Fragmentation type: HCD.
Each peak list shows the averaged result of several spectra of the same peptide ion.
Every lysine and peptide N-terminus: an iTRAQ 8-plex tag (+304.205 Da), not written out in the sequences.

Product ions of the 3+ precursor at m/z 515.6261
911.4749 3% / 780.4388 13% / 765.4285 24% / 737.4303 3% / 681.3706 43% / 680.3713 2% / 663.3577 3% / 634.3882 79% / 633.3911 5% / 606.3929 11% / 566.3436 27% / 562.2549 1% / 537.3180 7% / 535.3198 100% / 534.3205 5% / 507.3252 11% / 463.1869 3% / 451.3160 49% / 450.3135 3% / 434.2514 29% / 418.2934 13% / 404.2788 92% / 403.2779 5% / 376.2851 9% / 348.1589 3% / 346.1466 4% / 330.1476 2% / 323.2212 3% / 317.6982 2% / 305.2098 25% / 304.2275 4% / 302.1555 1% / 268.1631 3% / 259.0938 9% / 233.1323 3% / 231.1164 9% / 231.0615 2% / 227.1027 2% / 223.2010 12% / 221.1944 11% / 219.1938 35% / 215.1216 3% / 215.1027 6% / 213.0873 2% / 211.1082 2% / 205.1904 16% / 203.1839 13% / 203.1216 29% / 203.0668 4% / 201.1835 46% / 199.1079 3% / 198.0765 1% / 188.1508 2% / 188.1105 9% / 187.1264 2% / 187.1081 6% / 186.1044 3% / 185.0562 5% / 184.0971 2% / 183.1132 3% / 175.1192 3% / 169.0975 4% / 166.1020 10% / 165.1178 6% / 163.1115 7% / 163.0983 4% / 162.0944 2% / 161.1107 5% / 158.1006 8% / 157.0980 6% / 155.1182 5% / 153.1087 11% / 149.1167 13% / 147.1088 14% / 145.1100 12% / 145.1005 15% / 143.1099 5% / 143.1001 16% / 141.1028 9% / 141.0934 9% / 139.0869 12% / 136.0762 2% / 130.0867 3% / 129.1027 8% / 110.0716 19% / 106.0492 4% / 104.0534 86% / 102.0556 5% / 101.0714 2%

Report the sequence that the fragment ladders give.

Precursor record: m/z 515.6261 | charge 3+ | neutral mass 1543.856 Da.

y ions read from the C-terminal end; the starting point is water plus a proton (19.018):
y1 451.3160: +432.2982 = K(+304.21)
y2 566.3436: +115.0276 = D
y3 681.3706: +115.0270 = D
y4 780.4388: +99.0682 = V
y5 911.4749: +131.0361 = M
How far from the last y ion to MH+? 633.39 = a gap, not read here

b series, N-terminal end first, starting from the mass of a proton (1.007):
b1 404.2788: +403.2715 = V with the terminal +304.21
b2 535.3198: +131.0410 = M
b3 634.3882: +99.0684 = V
b4 765.4285: +131.0403 = M

The matched peptide is VMVMVDDK, calculated mass 1543.856 Da.

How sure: confident
Fragment matches: b2 (535.3198), b1 (404.2788), M immonium (104.0534), b3 (634.3882), y1 (451.3160), y3 (681.3706), int(MV-CO) (203.1216), y2 (566.3436), whole tag (305.2098), b4 (765.4285), y4 (780.4388), a3 (606.3929), a2 (507.3252), int(MV) (231.1164), a1 (376.2851), int(VD) (215.1027), int(VD-CO) (187.1081), int(MVD) (346.1466), int(DD-CO) (203.0668), y5 (911.4749), y3-H2O (663.3577), a4 (737.4303), int(DD) (231.0615)